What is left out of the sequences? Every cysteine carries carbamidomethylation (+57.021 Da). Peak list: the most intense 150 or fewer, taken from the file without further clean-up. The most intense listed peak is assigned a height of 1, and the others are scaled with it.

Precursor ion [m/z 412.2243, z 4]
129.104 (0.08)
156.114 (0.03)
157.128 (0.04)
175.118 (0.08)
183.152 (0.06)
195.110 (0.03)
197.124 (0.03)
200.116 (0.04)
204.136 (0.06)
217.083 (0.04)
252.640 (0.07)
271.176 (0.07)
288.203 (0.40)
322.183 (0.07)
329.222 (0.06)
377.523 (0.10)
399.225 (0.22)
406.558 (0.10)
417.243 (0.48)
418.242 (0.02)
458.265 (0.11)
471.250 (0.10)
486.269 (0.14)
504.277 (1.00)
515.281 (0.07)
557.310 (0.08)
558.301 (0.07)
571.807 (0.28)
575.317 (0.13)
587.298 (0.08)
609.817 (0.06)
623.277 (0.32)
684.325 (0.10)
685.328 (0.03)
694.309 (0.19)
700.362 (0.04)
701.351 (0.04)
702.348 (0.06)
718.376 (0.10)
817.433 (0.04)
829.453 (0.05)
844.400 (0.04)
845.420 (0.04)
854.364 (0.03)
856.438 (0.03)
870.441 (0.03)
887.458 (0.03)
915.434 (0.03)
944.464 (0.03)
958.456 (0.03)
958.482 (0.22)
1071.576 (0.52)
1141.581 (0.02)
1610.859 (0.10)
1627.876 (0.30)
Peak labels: y1 +R at 175.118, y2 +L at 288.203, y3 +E at 417.243, y4 +S at 504.277, y4++ at 252.640, y5 +A at 575.317, y7 +EL at 817.433, b3 +KVT at 329.222, b4 +E at 458.265, b5 +E at 587.298, b6 +N at 701.351, b7 +K at 829.453, b8 +E at 958.482, b9 +L at 1071.576, b10++ +A at 571.807, y2-NH3 at 271.176, y4-H2O at 486.269, y5-H2O at 557.310, b6-NH3 at 684.325, SE internal at 217.083, y3 13C at 418.242, b6-NH3 13C at 685.328
Interpretation: KVTEENKELASELR
Estimated confidence: 99%
PTMs: none; Chemical formula: C69H120N20O26; Monoisotopic mass: 1644.8683 Da; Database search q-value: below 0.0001; Precursor neutral mass: 1644.868 Da

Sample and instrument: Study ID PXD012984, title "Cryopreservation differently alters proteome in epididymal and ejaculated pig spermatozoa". Organism(s): Sus scrofa domesticus. Conditions of this sample: material: spermatozoa. Proteins were subjected to digestion with trypsin. Instrument = TripleTOF 5600.